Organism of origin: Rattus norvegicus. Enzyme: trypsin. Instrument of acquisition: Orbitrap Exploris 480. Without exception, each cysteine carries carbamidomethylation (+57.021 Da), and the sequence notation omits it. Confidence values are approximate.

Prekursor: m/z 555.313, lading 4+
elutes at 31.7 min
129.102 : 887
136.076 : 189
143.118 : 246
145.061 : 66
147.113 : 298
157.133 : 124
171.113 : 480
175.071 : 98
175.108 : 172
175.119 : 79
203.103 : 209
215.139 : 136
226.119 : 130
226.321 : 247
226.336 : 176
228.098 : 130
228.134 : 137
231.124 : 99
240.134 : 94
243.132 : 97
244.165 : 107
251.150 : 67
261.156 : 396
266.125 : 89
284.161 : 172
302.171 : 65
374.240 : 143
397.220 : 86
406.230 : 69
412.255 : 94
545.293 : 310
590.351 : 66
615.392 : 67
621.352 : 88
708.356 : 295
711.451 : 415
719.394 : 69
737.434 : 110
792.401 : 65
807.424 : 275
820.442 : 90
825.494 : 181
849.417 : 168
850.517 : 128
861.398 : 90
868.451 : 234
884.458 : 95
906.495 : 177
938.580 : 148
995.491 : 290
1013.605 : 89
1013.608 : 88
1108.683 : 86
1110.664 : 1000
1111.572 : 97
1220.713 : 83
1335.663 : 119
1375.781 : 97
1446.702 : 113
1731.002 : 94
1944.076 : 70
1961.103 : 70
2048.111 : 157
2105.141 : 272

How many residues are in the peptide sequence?
21 residues long.

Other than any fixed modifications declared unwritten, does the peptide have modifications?
Nope.

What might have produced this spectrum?
  IGSTENLKHQPGGGKVQIINK [almost certain]

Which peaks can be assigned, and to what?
{"129.10": "y1-H2O+", "143.12": "a2+", "147.11": "y1+", "171.11": "b2+", "240.13": "b3-H2O+", "244.17": "y4++", "261.16": "y2+", "374.24": "y3+", "397.22": "int. PGGGK", "1013.61": "y10+", "1110.66": "y11+", "1375.78": "y13+", "1731.00": "y16+", "1944.08": "y18-NH3+", "1961.10": "y18+", "2048.11": "y19+", "2105.14": "y20+"}

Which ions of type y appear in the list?
y1, y2, y3, y4, y10, y11, y13, y16, y18, y19 and y20.

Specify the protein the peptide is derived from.
Microtubule-associated protein tau (Mapt, P19332), residues 571 to 591.

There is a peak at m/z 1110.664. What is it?
m/z 1110.664: y11+, the last 11 residues (PGGGKVQIINK), charge 1+.

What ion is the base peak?
m/z 1110.664: y11+, the last 11 residues (PGGGKVQIINK), charge 1+.